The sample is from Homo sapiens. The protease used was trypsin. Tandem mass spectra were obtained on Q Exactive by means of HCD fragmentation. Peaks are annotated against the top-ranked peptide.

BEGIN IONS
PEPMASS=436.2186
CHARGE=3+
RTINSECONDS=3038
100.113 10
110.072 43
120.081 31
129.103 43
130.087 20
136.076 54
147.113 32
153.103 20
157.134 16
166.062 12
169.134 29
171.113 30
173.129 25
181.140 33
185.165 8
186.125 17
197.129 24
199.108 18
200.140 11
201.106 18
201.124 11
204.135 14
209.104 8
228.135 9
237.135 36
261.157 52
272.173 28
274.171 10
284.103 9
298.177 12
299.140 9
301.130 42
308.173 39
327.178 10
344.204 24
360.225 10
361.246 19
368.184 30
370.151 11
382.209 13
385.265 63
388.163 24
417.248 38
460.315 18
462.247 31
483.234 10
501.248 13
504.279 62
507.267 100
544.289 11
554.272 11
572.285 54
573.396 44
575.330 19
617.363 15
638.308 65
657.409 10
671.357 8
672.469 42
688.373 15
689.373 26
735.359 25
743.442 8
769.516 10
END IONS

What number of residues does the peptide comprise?
Residue count: 10.

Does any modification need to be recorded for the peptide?
Yes; a heavy SILAC label on R10.

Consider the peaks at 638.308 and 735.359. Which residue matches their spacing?
The gap amounts to 97.051; the matching residue is proline (P) at residue mass 97.053.

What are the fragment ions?
181.140 = y(1); 344.204 = y(2); 507.267 = y(3); 638.308 = y(4); 735.359 = y(5); 368.184 = y(5)(2+); 301.130 = b(2); 388.163 = b(3); 501.248 = b(4); 572.285 = b(5); 327.178 = y(2)-NH3; 370.151 = b(3)-H2O; 483.234 = b(4)-H2O; 554.272 = b(5)-H2O; 544.289 = a(5); 110.072 = H immonium; 136.076 = Y immonium

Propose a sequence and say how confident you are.
* YHSLAPMYYR[+6.0201] (confident, 99%)

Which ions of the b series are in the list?
b2, b3, b4 and b5.